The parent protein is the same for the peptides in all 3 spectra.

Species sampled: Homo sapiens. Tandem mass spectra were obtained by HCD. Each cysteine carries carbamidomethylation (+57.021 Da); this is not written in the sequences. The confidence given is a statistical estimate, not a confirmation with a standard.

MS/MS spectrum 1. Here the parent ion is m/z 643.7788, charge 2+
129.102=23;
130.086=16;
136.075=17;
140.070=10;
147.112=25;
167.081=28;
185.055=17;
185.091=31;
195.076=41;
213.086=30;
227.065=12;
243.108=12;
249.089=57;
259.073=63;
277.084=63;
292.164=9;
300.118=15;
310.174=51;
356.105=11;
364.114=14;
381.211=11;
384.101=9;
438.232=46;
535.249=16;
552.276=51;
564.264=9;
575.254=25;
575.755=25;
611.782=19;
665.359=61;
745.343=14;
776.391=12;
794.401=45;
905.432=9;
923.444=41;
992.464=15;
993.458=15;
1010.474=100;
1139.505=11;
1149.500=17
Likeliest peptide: M[Oxidation]ESEELNGAYK (0.99)
Peak assignments: 1010.474 is y9 | 259.073 is b2-18 | 277.084 is b2 | 665.359 is y6 | 249.089 is a2 | 552.276 is y5 | 310.174 is y2 | 438.232 is y4 | 794.401 is y7 | 923.444 is y8 | 213.086 is b2-64 | 147.112 is y1 | 129.102 is y1-18 | 611.782 is parent-64^2 | 136.075 is imm. Y | 535.249 is y5-17 | 130.086 is y1-17 | 992.464 is y9-18 | 300.118 is b3-64 | 364.114 is b3 | 243.108 is internal NGA | 776.391 is y7-18 | 381.211 is y3 | 905.432 is y8-18 | 292.164 is y2-18

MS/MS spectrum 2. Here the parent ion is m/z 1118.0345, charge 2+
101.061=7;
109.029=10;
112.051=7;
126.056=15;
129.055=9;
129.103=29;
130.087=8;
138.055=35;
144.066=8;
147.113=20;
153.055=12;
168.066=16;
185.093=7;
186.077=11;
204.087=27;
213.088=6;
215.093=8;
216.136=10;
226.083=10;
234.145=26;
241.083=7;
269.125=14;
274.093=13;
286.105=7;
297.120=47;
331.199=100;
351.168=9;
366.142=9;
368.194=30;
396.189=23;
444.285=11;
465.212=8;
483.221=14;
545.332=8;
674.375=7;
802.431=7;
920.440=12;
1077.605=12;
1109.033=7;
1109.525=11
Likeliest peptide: [Gln->pyro-Glu]-QNAVSSEETNDFKQETLPSK (0.99)
Peak assignments: 331.199 is y3 | 297.120 is b3 | 368.194 is a4 | 129.103 is y1-18 | 234.145 is y2 | 396.189 is b4 | 147.113 is y1 | 483.221 is b5 | 269.125 is a3 | 920.440 is y16^2 | 1077.605 is y9 | 1109.525 is parent-17^2 | 444.285 is y4 | 226.083 is b2 | 216.136 is y2-18 | 465.212 is b5-18 | 545.332 is y5 | 130.087 is y1-17 | 185.093 is internal PS | 674.375 is y6 | 1109.033 is parent-18^2 | 802.431 is y7

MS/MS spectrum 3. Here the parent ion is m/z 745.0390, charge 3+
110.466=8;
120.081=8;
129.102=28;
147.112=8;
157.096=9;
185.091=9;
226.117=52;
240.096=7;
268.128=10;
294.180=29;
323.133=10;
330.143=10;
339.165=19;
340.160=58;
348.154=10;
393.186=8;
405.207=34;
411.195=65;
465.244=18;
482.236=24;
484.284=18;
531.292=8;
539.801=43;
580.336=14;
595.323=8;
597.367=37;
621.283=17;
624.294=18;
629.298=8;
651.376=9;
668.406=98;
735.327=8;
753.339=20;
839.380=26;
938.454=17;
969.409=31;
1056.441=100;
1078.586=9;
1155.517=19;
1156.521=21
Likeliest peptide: KQNLLAPQNAVSSEETNDFK (0.99)
Peak assignments: 1056.441 is y9 | 668.406 is b6 | 411.195 is internal APQN | 340.160 is internal PQN | 226.117 is internal PQ | 539.801 is b10^2 | 597.367 is b5 | 969.409 is y8 | 294.180 is y2 | 129.102 is y1-18 | 1156.521 is y10 isotope | 753.339 is y6 | 1155.517 is y10 | 624.294 is y5 | 484.284 is b4 | 580.336 is b5-17 | 651.376 is b6-17 | 1078.586 is b10 | 147.112 is y1 | 531.292 is b10-17^2 | 735.327 is y6-18 | 120.081 is imm. F

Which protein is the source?
Osteopontin (SPP1, P10451).

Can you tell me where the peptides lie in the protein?
KQNLLAPQNAVSSEETNDFK (51-70), QNAVSSEETNDFKQETLPSK (58-77), MESEELNGAYK (193-203).

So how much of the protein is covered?
A total of 38 of 314 residues (12%).